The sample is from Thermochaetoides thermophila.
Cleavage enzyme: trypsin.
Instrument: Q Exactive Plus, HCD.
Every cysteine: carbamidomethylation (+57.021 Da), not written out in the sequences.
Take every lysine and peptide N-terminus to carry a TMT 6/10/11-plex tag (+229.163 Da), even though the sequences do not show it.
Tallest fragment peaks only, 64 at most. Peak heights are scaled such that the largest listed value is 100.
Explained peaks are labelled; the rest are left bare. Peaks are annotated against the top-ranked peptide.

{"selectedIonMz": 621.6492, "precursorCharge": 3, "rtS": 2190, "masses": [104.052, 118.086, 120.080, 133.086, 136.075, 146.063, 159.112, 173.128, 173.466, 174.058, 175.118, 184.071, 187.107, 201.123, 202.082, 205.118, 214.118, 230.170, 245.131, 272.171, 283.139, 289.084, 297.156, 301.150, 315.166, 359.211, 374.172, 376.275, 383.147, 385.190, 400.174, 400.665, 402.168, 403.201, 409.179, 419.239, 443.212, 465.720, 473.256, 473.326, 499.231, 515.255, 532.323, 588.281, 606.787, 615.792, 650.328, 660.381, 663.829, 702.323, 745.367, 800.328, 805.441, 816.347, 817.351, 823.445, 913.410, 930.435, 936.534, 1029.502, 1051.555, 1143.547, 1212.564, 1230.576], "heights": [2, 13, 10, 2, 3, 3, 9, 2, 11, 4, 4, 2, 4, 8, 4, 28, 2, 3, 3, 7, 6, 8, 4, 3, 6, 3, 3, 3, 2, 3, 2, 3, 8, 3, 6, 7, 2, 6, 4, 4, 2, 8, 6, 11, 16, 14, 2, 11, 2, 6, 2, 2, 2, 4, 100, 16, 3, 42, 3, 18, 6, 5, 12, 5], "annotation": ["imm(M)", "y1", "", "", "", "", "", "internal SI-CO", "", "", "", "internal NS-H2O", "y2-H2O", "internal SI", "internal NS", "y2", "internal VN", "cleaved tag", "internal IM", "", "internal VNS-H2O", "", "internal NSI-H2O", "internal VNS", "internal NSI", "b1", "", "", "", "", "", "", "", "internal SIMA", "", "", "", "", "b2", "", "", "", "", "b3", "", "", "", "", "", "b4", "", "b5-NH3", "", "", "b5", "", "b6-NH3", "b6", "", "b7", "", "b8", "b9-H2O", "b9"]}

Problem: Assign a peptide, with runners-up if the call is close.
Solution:
  ENDNDIVNSIMALSV, 99%